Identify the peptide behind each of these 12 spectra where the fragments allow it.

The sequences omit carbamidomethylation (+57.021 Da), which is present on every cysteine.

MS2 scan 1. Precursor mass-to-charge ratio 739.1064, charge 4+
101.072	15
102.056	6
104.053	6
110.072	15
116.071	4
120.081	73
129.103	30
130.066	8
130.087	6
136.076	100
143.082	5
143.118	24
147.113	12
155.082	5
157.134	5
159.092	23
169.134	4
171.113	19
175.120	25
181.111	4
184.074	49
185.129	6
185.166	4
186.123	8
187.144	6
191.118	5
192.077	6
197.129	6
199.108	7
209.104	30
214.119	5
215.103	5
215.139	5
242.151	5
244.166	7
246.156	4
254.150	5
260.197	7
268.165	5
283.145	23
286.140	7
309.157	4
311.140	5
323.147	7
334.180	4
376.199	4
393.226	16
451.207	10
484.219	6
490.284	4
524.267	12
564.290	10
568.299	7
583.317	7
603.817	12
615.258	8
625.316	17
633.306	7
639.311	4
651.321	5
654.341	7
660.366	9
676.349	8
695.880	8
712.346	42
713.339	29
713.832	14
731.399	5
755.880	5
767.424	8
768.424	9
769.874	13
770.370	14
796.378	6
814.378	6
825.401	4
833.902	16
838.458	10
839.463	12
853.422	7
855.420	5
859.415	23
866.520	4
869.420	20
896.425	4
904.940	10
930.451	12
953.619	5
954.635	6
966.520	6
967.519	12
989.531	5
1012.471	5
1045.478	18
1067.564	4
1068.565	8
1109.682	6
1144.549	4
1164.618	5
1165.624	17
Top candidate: AHNQLSYPDRDQLQAAVDAFSTMFAR at M+1
Probability correct: 0.99
Peaks accounted for:
175.120: y1
246.156: y2
393.226: y3
524.267: y4
625.316: y5
712.346: y6
859.415: y7
930.451: y8
1045.478: y9
1144.549: y10
209.104: b2
323.147: b3
451.207: b4
564.290: b5
651.321: b6
814.378: b7
769.874: b13^2+
833.902: b14^2+
869.420: b15^2+
904.940: b16^2+
376.199: y3-NH3
755.880: y14-NH3^2+
633.306: b6-H2O
796.378: b7-H2O
896.425: b16-NH3^2+
181.111: a2
143.082: int(AA)
143.118: int(AV-CO)
171.113: int(AV)
215.103: int(VD)
242.151: int(QL)
286.140: int(AVD)
484.219: int(PDRD)
101.072: imm Q
104.053: imm M
110.072: imm H
120.081: imm F
136.076: imm Y
770.370: b13^2+ iso1

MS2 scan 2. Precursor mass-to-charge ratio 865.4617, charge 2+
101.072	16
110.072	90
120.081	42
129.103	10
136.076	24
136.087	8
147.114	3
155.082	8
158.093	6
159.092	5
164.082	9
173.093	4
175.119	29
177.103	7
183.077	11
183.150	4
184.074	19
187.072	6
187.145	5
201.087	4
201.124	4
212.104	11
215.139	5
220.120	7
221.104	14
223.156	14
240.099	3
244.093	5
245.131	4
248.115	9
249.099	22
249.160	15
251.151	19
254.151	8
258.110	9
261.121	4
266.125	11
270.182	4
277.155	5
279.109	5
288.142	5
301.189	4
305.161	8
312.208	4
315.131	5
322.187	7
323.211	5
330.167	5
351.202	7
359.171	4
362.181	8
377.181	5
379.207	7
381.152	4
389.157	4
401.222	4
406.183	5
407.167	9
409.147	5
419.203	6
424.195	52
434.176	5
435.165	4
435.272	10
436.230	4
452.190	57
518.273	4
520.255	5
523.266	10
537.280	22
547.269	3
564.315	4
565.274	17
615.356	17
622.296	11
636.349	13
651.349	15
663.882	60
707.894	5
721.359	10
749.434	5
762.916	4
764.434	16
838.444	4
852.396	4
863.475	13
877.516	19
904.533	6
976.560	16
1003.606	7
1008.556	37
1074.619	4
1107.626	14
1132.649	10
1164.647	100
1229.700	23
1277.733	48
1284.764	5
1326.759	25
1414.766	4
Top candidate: ADQHLGVMLLSEIFR at M+1
Probability correct: 0.99
Peaks accounted for:
175.119: y1
322.187: y2
435.272: y3
564.315: y4
651.349: y5
764.434: y6
877.516: y7
1008.556: y8
1107.626: y9
1164.647: y10
1277.733: y11
707.894: y12^2+
187.072: b2
315.131: b3
452.190: b4
565.274: b5
622.296: b6
721.359: b7
852.396: b8
158.093: y1-NH3
305.161: y2-NH3
762.916: y13-H2O^2+
434.176: b4-H2O
435.165: b4-NH3
547.269: b5-H2O
424.195: a4
537.280: a5
201.124: int(LS)
223.156: int(HL-CO)
244.093: int(DQ)
245.131: int(ML)
251.151: int(HL)
266.125: int(QH)
270.182: int(LGV)
330.167: int(LSE)
379.207: int(QHL)
381.152: int(DQH)
401.222: int(LGVM)
436.230: int(QHLG)
101.072: imm Q
110.072: imm H
120.081: imm F

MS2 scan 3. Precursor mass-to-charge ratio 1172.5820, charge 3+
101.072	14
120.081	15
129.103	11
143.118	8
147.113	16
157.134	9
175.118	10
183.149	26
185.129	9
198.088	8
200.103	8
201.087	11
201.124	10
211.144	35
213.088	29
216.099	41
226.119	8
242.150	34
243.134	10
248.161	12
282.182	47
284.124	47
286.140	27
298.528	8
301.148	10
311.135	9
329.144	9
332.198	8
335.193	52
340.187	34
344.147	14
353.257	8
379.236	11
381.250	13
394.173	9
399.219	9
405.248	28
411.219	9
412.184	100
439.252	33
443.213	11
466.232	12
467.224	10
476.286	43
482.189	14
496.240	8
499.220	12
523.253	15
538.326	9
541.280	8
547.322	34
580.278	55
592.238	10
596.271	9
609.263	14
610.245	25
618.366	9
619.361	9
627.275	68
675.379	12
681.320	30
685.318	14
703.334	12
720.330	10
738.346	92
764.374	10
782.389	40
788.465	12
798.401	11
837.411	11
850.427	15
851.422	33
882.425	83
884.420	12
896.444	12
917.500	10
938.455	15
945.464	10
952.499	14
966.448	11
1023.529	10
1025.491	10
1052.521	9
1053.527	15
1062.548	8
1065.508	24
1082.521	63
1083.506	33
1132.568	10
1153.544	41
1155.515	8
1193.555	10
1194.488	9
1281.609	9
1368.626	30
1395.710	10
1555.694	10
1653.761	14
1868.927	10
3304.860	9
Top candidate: TNPDAQPIEVVEDIGALVADVSQAGSSLGTGGMSTK at M+1
Probability correct: 0.99
Peaks accounted for:
147.113: y1
248.161: y2
335.193: y3
466.232: y4
523.253: y5
580.278: y6
681.320: y7
738.346: y8
851.422: y9
938.455: y10
1025.491: y11
1082.521: y12
1153.544: y13
1281.609: y14
1368.626: y15
1653.761: y18
216.099: b2
499.220: b5
627.275: b6
837.411: b8
966.448: b9
1065.508: b10
129.103: y1-H2O
720.330: y8-H2O
198.088: b2-H2O
482.189: b5-NH3
609.263: b6-H2O
610.245: b6-NH3
242.150: int(IGA)
284.124: int(PDA)
286.140: int(DIG)
340.187: int(PIE)
344.147: int(VED)
412.184: int(PDAQ)
439.252: int(PIEV)
443.213: int(VVED)
538.326: int(PIEVV)
101.072: imm Q

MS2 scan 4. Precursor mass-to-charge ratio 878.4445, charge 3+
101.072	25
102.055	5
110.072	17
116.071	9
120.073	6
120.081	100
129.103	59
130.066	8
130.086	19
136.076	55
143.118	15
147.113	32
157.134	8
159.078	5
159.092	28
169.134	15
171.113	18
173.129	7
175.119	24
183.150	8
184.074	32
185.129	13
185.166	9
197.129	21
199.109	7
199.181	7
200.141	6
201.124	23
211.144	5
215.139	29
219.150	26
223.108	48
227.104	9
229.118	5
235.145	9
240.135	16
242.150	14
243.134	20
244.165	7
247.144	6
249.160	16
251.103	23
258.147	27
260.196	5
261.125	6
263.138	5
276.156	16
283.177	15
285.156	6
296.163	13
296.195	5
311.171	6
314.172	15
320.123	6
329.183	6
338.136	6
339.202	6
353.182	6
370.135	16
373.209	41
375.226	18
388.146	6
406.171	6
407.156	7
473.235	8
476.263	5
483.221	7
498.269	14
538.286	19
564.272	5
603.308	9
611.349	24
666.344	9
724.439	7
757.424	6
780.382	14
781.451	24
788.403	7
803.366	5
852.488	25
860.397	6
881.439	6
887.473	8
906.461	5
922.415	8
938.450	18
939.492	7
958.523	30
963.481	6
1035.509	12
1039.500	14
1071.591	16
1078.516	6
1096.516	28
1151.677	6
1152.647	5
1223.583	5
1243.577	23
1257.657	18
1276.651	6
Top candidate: SYSSPGKSGAILGAIFGTGTNGAYVEK at M+1
Probability correct: 0.99
Peaks accounted for:
147.113: y1
276.156: y2
375.226: y3
538.286: y4
666.344: y6
780.382: y7
881.439: y8
938.450: y9
1039.500: y10
1096.516: y11
1243.577: y12
251.103: b2
338.136: b3
922.415: b10
1035.509: b11
603.308: b13^2+
1276.651: b14
129.103: y1-H2O
130.086: y1-NH3
258.147: y2-H2O
130.066: y2-NH3^2+
296.163: y5-H2O^2+
1078.516: y11-H2O
320.123: b3-H2O
407.156: b4-H2O
788.403: b17-H2O^2+
223.108: a2
242.150: int(GAI)
283.177: int(PGK)
329.183: int(SGAI)
406.171: int(NGAY)
498.269: int(PGKSGA)
102.055: imm E
120.081: imm F
136.076: imm Y

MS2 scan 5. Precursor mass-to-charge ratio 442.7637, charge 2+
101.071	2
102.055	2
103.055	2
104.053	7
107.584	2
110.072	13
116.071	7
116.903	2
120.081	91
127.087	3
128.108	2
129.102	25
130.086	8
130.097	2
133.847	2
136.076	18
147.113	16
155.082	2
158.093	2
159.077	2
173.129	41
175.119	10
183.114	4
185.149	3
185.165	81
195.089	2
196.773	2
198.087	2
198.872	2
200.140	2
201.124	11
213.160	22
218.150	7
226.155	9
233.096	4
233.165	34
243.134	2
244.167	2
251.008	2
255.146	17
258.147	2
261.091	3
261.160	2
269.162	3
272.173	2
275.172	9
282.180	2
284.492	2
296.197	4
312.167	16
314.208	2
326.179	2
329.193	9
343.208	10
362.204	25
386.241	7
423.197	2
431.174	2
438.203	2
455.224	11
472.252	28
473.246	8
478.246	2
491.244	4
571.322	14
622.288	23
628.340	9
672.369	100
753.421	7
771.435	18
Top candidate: IVTVE(me)GPR
Probability correct: 0.90
Peaks accounted for:
175.119: y1
272.173: y2
329.193: y3
472.252: y4
571.322: y5
672.369: y6
771.435: y7
213.160: b2
314.208: b3
158.093: y1-NH3
255.146: y2-NH3
312.167: y3-NH3
455.224: y4-NH3
753.421: y7-H2O
296.197: b3-H2O
185.165: a2
127.087: int(GP-CO)
155.082: int(GP)
173.129: int(VT-CO)
183.114: int(VT-H2O)
201.124: int(VT)
243.134: int(VE(me))

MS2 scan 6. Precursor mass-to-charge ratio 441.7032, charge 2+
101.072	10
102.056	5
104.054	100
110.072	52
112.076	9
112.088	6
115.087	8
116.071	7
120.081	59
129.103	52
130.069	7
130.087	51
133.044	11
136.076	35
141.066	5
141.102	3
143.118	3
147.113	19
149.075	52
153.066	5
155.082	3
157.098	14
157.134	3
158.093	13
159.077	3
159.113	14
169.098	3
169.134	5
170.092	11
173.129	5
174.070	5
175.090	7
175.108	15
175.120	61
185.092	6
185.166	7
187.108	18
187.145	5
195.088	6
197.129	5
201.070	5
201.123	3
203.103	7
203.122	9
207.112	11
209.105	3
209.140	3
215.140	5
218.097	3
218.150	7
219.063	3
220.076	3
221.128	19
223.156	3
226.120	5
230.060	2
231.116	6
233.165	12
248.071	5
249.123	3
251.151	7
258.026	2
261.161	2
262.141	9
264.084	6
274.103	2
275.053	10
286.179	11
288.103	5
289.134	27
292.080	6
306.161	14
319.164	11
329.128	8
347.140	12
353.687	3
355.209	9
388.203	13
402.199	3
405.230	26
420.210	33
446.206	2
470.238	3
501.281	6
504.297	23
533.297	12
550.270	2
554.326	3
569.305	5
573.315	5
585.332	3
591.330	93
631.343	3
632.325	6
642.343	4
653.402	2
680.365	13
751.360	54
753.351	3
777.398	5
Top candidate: MCSVVMR
Probability correct: 0.99
Peaks accounted for:
175.120: y1
306.161: y2
405.230: y3
504.297: y4
591.330: y5
751.360: y6
292.080: b2
158.093: y1-NH3
289.134: y2-NH3
388.203: y3-NH3
573.315: y5-H2O
264.084: a2
286.179: int(SVV)
329.128: int(CSV-H2O)
347.140: int(CSV)
446.206: int(CSVV)
104.054: imm M
112.088: imm R-NH3
133.044: imm C(cam)

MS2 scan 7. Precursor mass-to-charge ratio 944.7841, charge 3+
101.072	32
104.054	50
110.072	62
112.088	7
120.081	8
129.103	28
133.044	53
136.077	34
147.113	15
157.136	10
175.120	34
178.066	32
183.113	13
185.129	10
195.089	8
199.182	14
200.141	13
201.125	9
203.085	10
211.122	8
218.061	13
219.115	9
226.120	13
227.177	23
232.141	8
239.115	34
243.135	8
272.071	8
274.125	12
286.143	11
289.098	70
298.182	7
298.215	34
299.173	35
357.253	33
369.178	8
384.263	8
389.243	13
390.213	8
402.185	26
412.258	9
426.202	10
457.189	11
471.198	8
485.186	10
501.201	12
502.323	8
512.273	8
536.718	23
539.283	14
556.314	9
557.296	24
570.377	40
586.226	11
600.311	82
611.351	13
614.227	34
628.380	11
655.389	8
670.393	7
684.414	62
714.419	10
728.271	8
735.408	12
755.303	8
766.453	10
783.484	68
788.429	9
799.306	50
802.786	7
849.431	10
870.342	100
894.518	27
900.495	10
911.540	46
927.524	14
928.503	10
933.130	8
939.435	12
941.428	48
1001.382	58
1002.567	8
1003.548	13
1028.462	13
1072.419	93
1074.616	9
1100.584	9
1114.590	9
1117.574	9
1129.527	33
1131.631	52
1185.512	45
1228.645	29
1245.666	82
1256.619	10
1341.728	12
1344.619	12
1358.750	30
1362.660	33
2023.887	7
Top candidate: MDTHENAAMAICQLNGYQVNGRPLK at M+1
Probability correct: 0.98
Peaks accounted for:
147.113: y1
357.253: y3
570.377: y5
684.414: y6
783.484: y7
911.540: y8
1074.616: y9
1131.631: y10
1245.666: y11
1358.750: y12
485.186: b4
614.227: b5
728.271: b6
799.306: b7
870.342: b8
1001.382: b9
501.201: b9^2+
1072.419: b10
536.718: b10^2+
1185.512: b11
129.103: y1-H2O
766.453: y7-NH3
894.518: y8-NH3
1114.590: y10-NH3
1228.645: y11-NH3
1341.728: y12-NH3
735.408: y13-NH3^2+
457.189: a4
185.129: int(AI)
203.085: int(AM)
239.115: int(TH)
274.125: int(IC)
289.098: int(CQ)
402.185: int(ICQ)
101.072: imm Q
104.054: imm M
110.072: imm H
112.088: imm R-NH3
133.044: imm C(cam)
136.077: imm Y

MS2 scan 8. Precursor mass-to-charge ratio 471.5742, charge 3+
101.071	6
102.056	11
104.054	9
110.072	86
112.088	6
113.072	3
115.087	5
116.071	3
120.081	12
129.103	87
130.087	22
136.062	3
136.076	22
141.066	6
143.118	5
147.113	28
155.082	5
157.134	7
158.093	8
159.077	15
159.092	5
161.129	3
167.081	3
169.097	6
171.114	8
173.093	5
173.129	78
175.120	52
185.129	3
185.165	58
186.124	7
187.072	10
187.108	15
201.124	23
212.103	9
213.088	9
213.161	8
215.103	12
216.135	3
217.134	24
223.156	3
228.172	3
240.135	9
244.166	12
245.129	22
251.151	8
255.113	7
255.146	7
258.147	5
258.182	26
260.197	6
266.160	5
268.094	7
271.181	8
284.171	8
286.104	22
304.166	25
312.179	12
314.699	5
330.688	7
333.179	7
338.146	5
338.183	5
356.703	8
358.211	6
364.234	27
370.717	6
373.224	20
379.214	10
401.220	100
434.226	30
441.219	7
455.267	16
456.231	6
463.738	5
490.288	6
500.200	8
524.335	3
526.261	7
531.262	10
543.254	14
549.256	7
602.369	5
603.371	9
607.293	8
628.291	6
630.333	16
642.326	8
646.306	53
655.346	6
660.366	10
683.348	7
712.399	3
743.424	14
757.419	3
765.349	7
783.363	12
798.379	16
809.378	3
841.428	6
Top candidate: LVDSTLHPDTGEK at M+1
Probability correct: 0.99
Peaks accounted for:
147.113: y1
333.179: y3
434.226: y4
549.256: y5
646.306: y6
783.363: y7
213.161: b2
129.103: y1-H2O
130.087: y1-NH3
258.147: y2-H2O
628.291: y6-H2O
765.349: y7-H2O
531.262: b10-H2O^2+
185.165: a2
500.200: int(PDTGE)
102.056: imm E
110.072: imm H

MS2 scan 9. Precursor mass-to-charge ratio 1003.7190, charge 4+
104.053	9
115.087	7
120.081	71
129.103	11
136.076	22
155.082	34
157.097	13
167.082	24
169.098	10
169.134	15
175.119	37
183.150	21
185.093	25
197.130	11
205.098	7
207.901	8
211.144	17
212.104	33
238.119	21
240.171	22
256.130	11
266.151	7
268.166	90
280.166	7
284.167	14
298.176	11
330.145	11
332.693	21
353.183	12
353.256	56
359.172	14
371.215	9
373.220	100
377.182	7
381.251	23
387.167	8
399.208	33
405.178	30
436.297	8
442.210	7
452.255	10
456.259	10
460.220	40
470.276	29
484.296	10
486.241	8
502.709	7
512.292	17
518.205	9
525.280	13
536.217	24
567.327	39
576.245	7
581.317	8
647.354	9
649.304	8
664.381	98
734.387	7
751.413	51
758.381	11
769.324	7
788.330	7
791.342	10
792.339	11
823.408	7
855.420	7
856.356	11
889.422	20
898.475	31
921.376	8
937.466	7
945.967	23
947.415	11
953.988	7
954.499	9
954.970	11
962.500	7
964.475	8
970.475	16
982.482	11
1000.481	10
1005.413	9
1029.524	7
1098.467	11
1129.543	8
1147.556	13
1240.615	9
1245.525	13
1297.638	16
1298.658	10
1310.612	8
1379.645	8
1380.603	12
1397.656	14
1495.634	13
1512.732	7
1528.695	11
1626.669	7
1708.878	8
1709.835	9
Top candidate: S(ph)PSVNNLETFGATIPSYGMPSAPVTNGPNMFSPPPPTR at M+2
Probability correct: 0.50
Runners-up: SPS(ph)VNNLETFGATIPSYGMPSAPVTNGPNMFSPPPPTR at M+2 (0.30); SPS(ph)VNNLETFGATIPSYGMPSAPVTN(deam)GPNMFSPPPPTR at M+1 (0.05)
Peaks accounted for, assuming the first:
175.119: y1
373.220: y3
470.276: y4
567.327: y5
284.167: y5^2+
664.381: y6
332.693: y6^2+
751.413: y7
898.475: y8
1029.524: y9
1240.615: y11
1297.638: y12
1512.732: y14
982.482: y19^2+
792.339: b7
921.376: b8
647.354: y6-NH3
734.387: y7-NH3
167.082: b2-H3PO4
353.183: b4-H3PO4
823.408: b8-H3PO4
1380.603: b13-H2O
238.119: int(PSA-H2O)
256.130: int(PSA)
268.166: int(APV)
280.166: int(IPS-H2O)
298.176: int(IPS)
377.182: int(TFGA)
405.178: int(PSYG)
452.255: int(PSAPV)
536.217: int(PSYGM)
104.053: imm M
120.081: imm F
136.076: imm Y

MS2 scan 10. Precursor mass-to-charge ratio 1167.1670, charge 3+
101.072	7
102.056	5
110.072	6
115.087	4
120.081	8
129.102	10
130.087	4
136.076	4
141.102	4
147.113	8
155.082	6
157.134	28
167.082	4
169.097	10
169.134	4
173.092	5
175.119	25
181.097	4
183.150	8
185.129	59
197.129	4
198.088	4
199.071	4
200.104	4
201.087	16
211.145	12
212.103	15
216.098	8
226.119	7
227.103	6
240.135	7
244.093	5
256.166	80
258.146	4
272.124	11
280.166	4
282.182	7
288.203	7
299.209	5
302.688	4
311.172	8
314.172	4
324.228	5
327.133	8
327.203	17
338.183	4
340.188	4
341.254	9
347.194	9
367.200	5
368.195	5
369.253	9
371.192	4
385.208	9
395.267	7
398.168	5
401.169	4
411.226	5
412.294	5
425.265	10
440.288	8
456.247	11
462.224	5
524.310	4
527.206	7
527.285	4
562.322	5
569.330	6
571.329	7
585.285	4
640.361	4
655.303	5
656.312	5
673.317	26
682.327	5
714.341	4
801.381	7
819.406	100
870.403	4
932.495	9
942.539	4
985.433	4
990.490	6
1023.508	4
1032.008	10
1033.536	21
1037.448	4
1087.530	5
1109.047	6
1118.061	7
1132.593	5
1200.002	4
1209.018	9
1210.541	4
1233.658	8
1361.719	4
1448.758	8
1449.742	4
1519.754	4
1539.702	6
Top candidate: ALALAEAESQPVTESEAAHDEHEDS(ph)GAPNDAEK at M+1
Probability correct: 0.90
Peaks accounted for:
147.113: y1
347.194: y3
462.224: y4
673.317: y6
801.381: y8
185.129: b2
256.166: b3
369.253: b4
440.288: b5
569.330: b6
129.102: y1-H2O
130.087: y1-NH3
258.146: y2-H2O
655.303: y6-H2O
870.403: y9-H3PO4
985.433: y10-H3PO4
1209.018: y23-H3PO4^2+
157.134: a2
341.254: a4
412.294: a5
226.119: int(GAP)
272.124: int(AEA)
314.172: int(LAE)
327.133: int(PND)
385.208: int(ALAE)
398.168: int(APND)
401.169: int(AEAE)
101.072: imm Q
102.056: imm E
110.072: imm H
656.312: y6-H2O iso1

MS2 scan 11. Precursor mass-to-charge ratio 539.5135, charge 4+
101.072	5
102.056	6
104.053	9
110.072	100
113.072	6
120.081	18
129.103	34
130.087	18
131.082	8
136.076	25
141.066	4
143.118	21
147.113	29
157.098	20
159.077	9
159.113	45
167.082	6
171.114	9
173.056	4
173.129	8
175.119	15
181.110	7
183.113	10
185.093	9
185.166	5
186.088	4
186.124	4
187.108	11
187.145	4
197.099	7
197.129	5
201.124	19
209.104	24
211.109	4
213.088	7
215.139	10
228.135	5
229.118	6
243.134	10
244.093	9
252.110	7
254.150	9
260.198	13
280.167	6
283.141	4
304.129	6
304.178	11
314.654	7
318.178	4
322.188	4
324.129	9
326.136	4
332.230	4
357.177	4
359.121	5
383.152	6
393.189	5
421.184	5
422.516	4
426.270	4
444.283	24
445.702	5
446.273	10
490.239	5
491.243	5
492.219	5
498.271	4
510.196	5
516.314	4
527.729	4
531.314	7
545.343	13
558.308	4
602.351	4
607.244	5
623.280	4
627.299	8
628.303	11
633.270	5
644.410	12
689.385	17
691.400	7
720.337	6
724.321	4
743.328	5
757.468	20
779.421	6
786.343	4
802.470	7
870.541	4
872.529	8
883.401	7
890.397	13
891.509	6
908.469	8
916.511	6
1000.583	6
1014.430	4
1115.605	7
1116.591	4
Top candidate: SPDAHADLYMHNLSASPSLK at M+1
Probability correct: 0.90
Peaks accounted for:
147.113: y1
260.198: y2
444.283: y4
531.314: y5
602.351: y6
689.385: y7
802.470: y8
916.511: y9
185.093: b2
129.103: y1-H2O
130.087: y1-NH3
426.270: y4-H2O
167.082: b2-H2O
724.321: b13-H2O^2+
157.098: a2
324.129: int(DAH)
383.152: int(MHN)
421.184: int(PDAH)
492.219: int(PDAHA)
104.053: imm M
110.072: imm H
136.076: imm Y

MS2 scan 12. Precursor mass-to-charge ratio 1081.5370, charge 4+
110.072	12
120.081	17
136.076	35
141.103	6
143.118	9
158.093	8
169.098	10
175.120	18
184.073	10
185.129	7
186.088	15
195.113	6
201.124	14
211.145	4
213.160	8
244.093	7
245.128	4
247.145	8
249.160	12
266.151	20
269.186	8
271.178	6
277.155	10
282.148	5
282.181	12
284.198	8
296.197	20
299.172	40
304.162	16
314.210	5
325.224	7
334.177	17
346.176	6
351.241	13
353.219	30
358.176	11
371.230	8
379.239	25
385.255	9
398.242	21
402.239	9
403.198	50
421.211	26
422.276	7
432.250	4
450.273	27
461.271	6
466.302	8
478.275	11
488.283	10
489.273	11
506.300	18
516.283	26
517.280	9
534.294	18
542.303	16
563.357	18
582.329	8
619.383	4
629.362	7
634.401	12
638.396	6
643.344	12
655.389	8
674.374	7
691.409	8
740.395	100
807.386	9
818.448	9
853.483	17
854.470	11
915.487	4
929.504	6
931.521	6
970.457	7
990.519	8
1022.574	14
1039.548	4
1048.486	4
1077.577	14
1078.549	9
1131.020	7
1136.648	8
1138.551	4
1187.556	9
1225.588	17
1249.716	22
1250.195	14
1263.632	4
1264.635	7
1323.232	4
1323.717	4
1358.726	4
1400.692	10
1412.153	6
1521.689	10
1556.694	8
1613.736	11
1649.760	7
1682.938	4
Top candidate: ISLYGIPPALALAGYN(deam)AYTLYNEHWEHWSHLPPLEER at M+1
Probability correct: 0.75
Runners-up: ISLYGIPPALALAGYNAYTLYN(deam)EHWEHWSHLPPLEER at M+1 (0.10); other (0.15)
Peaks accounted for, assuming the first:
175.120: y1
304.162: y2
643.344: y5
740.395: y6
853.483: y7
990.519: y8
1077.577: y9
1263.632: y10
1400.692: y11
1048.486: y16^2+
1521.689: y24^2+
1613.736: y26^2+
201.124: b2
314.210: b3
534.294: b5
158.093: y1-NH3
296.197: b3-H2O
516.283: b5-H2O
629.362: b6-H2O
506.300: a5
266.151: int(PPA)
282.181: int(PAL)
334.177: int(LYG)
353.219: int(PALA)
421.211: int(SLYG)
450.273: int(PPALA)
466.302: int(PALAL)
563.357: int(PPALAL)
110.072: imm H
136.076: imm Y
1264.635: y10 iso1

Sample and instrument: Organism: Neurospora crassa. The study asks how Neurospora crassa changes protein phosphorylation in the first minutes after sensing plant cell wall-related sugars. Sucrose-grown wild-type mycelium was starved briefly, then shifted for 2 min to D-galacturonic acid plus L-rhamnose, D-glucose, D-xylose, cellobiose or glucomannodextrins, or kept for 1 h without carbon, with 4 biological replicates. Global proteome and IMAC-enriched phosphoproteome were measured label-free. The enzyme used for digestion was trypsin. Tandem mass spectra were obtained on Q Exactive.